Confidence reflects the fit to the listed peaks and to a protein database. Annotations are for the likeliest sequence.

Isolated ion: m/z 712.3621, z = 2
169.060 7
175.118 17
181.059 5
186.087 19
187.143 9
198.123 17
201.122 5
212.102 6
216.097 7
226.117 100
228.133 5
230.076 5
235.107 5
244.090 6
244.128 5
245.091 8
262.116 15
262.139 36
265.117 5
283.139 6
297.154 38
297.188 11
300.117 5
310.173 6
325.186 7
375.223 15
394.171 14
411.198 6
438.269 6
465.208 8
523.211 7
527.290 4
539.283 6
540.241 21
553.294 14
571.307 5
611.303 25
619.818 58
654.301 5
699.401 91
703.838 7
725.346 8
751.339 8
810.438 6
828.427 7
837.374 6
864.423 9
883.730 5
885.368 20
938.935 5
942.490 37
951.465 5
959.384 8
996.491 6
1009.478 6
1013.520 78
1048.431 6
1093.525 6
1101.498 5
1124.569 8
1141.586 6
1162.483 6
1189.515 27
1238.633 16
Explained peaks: 262.139: y2+; 375.223: y3+; 699.401: y7+; 942.490: y9+; 1013.520: y10+; 1141.586: y11+; 1238.633: y12+; 619.818: y12++; 186.087: b2+; 283.139: b3+; 411.198: b4+; 244.128: y2-H2O+; 810.438: y8-H2O+; 996.491: y10-NH3+; 611.303: y12-NH3++; 169.060: b2-NH3+; 394.171: b4-NH3+; 465.208: b5-NH3+; 198.123: internal PQ-CO; 212.102: internal NP; 216.097: internal NE-CO; 226.117: internal PQ; 228.133: internal GGI; 244.090: internal NE; 297.154: internal PQA; 325.186: internal PGGI; 438.269: internal PGGII; 540.241: internal PQANE; 553.294: internal PGGIID
Matches:
* ANPQANEPGGIIDK	almost certain
Mods: none; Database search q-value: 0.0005; Measured neutral mass: 1422.710 Da

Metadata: The proteins underwent trypsin digestion. Fragmentation by HCD; spectra measured on Q Exactive.